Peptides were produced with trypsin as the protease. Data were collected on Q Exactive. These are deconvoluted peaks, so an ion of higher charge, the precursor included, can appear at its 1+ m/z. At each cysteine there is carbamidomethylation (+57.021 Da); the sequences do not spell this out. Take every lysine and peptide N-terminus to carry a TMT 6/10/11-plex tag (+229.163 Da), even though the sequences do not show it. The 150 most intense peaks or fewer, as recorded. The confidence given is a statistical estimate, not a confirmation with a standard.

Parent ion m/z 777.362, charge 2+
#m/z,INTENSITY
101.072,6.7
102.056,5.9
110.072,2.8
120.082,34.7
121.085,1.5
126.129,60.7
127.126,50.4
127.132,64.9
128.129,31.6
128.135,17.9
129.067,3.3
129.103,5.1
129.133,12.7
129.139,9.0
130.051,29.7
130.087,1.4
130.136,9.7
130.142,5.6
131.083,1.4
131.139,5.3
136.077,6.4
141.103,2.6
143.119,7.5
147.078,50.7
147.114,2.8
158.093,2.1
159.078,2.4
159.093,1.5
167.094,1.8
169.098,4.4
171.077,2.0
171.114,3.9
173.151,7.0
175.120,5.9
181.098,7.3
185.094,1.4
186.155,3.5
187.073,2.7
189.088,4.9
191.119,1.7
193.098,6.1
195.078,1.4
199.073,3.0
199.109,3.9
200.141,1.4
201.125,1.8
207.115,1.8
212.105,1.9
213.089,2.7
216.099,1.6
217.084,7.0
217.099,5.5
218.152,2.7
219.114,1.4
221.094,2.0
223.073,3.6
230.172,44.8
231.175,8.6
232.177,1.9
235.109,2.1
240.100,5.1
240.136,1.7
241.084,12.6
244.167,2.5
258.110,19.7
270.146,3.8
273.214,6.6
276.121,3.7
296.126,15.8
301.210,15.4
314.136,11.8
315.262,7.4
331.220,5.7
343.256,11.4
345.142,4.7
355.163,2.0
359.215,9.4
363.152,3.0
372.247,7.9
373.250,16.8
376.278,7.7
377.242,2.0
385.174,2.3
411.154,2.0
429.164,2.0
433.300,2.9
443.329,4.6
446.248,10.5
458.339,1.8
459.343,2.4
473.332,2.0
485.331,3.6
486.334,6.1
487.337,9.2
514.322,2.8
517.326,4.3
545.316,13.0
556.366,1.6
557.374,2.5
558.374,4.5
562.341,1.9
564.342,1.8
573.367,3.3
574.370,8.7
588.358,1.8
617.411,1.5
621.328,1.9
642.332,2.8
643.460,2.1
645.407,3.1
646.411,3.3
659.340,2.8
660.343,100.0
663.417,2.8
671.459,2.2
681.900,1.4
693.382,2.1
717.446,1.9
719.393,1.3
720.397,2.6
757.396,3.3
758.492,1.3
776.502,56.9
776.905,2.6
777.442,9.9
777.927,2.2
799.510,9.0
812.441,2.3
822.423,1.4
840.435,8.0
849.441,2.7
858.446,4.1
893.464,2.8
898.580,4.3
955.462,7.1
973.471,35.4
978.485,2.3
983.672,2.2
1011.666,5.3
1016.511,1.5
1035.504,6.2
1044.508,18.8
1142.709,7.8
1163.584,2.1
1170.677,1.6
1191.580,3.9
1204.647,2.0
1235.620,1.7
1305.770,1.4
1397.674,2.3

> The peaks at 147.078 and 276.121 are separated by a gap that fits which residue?
They sit 129.043 apart, and that matches glutamate (E) (residue mass 129.043).

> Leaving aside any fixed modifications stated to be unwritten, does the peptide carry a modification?
No, none to report.

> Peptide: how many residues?
The peptide is 12 residues long.

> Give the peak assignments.
y1 +Q at 147.078 | y2 +E at 276.121 | y3 +S at 363.152 | b1 +E at 359.215 | b2 +S at 446.248 | b3 +V at 545.316 | b4 +D at 660.343 | b5 +P at 757.396 | b6 +T at 858.446 | b7 +D at 973.471 | b8 +A at 1044.508 | b9 +F at 1191.580 | y1-H2O at 129.067 | y2-H2O at 258.110 | y3-H2O at 345.142 | b4-H2O at 642.332 | b6-H2O at 840.435 | b7-H2O at 955.462 | a1 at 331.220 | a3 at 517.326 | a8 at 1016.511 | a9 at 1163.584 | int. DA-CO at 159.078 | int. PT-CO at 171.114 | int. PT-H2O at 181.098 | int. DP-CO at 185.094 | int. DA at 187.073 | int. TD-CO at 189.088 | int. AF-CO at 191.119 | int. TD-H2O at 199.073 | int. PT at 199.109 | int. FS-CO at 207.115 | int. DP at 213.089 | int. TD at 217.084 | int. FS-H2O at 217.099 | int. AF at 219.114 | int. FS at 235.109 | int. DPT-H2O at 296.126 | int. DPT at 314.136 | int. PTDA at 385.174 | int. DPTD at 429.164 | imm(Q) at 101.072 | imm(E) at 102.056 | imm(F) at 120.082 | cleaved tag at 230.172 | reporter at 126.129 | reporter at 127.126 | reporter at 127.132 | reporter at 128.129 | reporter at 128.135 | reporter at 129.133 | reporter at 129.139 | reporter at 130.136 | reporter at 130.142 | reporter at 131.139 | imm(F) M+1 at 121.085 | cleaved tag M+1 at 231.175 | cleaved tag M+2 at 232.177

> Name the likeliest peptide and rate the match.
#1 ESVDPTDAFSEQ - 99%

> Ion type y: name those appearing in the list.
y1, y2 and y3.